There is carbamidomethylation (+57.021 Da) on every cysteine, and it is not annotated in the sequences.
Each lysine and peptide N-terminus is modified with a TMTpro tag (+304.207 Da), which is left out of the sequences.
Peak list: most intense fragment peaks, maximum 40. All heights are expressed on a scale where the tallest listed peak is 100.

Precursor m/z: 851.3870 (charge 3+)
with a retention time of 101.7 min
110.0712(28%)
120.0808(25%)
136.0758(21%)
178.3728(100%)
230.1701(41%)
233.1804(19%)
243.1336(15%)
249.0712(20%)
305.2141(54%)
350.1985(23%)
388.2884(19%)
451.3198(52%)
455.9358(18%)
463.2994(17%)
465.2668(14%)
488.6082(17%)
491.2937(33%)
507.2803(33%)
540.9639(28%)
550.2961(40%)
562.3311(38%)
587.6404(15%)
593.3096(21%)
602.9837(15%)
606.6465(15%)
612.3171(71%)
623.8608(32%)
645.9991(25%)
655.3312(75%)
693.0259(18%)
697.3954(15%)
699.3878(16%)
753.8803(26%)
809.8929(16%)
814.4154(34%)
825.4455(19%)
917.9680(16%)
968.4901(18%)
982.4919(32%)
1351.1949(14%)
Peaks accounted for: {"immonium H": 110.0712, "immonium F": 120.0808, "y2": 249.0712, "intact tag": 305.2141, "b3 2+": 350.1985, "a1": 463.2994, "b1": 491.2937, "b2": 562.3311, "b5 2+": 623.8608, "b6 2+": 697.3954, "b3": 699.3878, "b4": 814.4154, "b11-H3PO4 2+": 917.9680, "b12-H3PO4 2+": 982.4919}
Match: WAHDKFS(ph)GEEGEIEDD (prob. 0.99)
Mods: phosphorylation on S7
Mass error: -0.4 ppm
Intensity explained: 33%
Bonds covered: 7 of 15
Protein: Thyroid hormone receptor-associated protein 3 (Thrap3, Q569Z6)
Protein positions: 918-933
Species: Mus musculus
Measured neutral mass: 2551.139 Da
Cleavage: one end was not made by the enzyme
Stretches of unproven order: S7-E14

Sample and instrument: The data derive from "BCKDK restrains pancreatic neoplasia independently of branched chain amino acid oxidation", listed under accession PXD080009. Organism: Mus musculus. Pancreas ground under liquid nitrogen, lysed with SDC, S-trap tryptic digestion, TMTpro 16-plex labelling, Fe-NTA phosphopeptide enrichment, nanoLC Orbitrap Fusion Lumos with FAIMS, DDA hrMS2. Conditions of this sample: material: pancreas tissue; extract: phosphopeptide enrichment (Fe-NTA). Digestion protease: trypsin. Mass spectrometer: Orbitrap Fusion Lumos. Fragmentation method: HCD.